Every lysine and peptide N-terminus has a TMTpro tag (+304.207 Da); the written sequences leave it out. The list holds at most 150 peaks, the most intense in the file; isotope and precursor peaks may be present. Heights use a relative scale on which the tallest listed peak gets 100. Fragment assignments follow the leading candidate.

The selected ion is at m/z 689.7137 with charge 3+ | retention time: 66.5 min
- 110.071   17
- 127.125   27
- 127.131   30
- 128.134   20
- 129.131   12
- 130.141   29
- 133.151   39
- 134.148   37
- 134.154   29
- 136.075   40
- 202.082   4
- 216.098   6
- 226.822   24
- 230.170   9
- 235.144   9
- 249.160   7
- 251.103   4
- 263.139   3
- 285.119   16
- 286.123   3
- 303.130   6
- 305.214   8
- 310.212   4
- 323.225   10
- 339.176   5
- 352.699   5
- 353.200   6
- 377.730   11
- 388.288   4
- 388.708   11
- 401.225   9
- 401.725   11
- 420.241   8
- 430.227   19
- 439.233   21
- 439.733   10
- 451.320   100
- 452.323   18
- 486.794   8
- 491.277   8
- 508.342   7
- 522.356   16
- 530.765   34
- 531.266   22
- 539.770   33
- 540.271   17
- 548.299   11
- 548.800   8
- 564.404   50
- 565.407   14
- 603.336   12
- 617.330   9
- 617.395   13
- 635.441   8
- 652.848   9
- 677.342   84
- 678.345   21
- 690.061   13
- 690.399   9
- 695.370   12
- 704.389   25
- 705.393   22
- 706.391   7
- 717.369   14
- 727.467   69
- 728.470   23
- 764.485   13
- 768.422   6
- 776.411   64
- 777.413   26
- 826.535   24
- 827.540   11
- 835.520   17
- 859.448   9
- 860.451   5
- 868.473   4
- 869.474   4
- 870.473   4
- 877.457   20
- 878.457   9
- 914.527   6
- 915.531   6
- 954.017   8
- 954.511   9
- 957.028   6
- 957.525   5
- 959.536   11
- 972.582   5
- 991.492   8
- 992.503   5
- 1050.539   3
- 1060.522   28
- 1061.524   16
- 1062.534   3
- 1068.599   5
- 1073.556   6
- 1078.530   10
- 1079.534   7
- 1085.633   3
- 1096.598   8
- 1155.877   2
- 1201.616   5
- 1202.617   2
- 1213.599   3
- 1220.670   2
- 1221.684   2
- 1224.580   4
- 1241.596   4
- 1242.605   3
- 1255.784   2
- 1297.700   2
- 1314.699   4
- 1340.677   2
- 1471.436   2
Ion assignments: reporter = 127.125, reporter = 127.131, reporter = 128.134, reporter = 129.131, reporter = 130.141, reporter = 133.151, reporter = 134.148, reporter = 134.154, immonium Y = 136.075, int NS = 202.082, int TN = 216.098, int YV-CO = 235.144, int SY = 251.103, int YV = 263.139, int TNS-H2O = 285.119, int TNS-H2O iso1 = 286.123, int TNS = 303.130, whole tag = 305.214, b1 = 420.241, y1 = 451.320, y1 iso1 = 452.323, y5-NH3++ = 486.794, b2 = 491.277, b3 = 548.299, y2 = 564.404, y2 iso1 = 565.407, b4 = 677.342, b4 iso1 = 678.345, y3 = 727.467, y3 iso1 = 728.470, b5 = 776.411, b5 iso1 = 777.413, y4 = 826.535, y4 iso1 = 827.540, b6-H2O = 859.448, b6-H2O iso1 = 860.451, b6 = 877.457, b6 iso1 = 878.457, b7 = 991.492, b7 iso1 = 992.503, a8 = 1050.539, b8-H2O = 1060.522, b8-H2O iso1 = 1061.524, b8-H2O iso2 = 1062.534, b8 = 1078.530, b8 iso1 = 1079.534, a9 = 1213.599, b9-NH3 = 1224.580, b9 = 1241.596, b9 iso1 = 1242.605
What it could be: {"DAGEVTNSYVYIK": 0.99}
PTMs: only the fixed ones; Chemical formula: C81[13C]14H149N17[15N]4O29; Monoisotopic mass: 2066.1181 Da; Mass error: +0.6 ppm; Explained intensity: 61%; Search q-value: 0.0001; Precursor neutral mass: 2066.119 Da

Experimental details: For digestion, trypsin was used. Spectra were acquired on Orbitrap Fusion Lumos.